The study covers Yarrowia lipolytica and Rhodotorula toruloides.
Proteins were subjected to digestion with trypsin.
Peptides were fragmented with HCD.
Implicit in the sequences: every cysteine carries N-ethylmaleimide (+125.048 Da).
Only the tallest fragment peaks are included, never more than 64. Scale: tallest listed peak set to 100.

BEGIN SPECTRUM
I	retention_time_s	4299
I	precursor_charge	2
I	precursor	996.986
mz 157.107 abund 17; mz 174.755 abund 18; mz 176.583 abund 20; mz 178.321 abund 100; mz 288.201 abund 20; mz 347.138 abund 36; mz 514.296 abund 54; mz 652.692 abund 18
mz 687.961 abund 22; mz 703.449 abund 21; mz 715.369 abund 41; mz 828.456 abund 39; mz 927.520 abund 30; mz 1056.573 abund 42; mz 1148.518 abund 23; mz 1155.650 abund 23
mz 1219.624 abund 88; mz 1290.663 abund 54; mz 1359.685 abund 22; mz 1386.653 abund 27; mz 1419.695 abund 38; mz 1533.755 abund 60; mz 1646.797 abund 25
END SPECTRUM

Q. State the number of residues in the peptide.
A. 17 residues.

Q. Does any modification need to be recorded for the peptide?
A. Yes, this peptide carries oxidation on M1.

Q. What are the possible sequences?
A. M[+15.9949]AQLNEAYEVLSNPELR
Confidence: very strong, 99%

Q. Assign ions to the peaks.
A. {"157.11": "y1-H2O", "288.20": "y2", "347.14": "b3", "514.30": "y4", "715.37": "y6", "828.46": "y7", "927.52": "y8", "1219.62": "y10", "1290.66": "y11", "1419.70": "y12", "1533.76": "y13"}

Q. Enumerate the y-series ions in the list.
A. y2, y4, y6, y7, y8, y10, y11, y12 and y13.

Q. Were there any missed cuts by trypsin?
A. It has none.